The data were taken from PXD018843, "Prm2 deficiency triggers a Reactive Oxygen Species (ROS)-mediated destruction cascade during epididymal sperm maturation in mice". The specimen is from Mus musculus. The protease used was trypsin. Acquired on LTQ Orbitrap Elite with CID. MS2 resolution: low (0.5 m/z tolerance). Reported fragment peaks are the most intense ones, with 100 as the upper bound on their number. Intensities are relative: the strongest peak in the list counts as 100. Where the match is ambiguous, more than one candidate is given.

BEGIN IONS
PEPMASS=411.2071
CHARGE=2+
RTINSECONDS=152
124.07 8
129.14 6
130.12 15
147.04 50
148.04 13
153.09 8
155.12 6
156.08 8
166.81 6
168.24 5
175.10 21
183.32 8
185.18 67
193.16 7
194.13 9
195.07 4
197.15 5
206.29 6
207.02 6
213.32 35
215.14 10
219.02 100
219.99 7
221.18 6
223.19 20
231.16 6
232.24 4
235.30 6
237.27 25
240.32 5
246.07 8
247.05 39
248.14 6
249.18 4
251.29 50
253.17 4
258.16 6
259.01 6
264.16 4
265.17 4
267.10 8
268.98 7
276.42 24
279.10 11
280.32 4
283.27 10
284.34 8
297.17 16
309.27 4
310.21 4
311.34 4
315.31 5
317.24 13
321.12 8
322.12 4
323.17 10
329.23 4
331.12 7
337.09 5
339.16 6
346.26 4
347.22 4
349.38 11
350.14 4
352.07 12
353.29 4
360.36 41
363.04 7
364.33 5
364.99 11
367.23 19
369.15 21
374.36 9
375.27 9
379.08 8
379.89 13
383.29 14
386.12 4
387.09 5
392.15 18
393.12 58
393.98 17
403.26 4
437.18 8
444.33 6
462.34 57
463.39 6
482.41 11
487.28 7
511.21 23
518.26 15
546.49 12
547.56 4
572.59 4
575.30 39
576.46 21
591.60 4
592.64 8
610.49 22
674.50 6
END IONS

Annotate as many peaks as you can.
a(2)+ (219.02), y(4)+ (462.34), y(1)+ (147.04), b(3)+ (360.36), b(2)+ (247.05), y(5)+ (575.30), y(1)-NH3+ (130.12), b(5)+ (546.49), y(6)+ (674.50), y(4)+ iso1 (463.39), b(5)+ iso1 (547.56)

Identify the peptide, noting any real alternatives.
M[Oxidation]VIGEEK (fairly confident)

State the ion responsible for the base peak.
The peak at m/z 219.02 is the ion a(2)+, which here means the first 2 residues (MV), charge 1+, minus CO.

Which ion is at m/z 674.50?
The m/z 674.50 peak is y(6)+, meaning the last 6 residues (VIGEEK), charge 1+.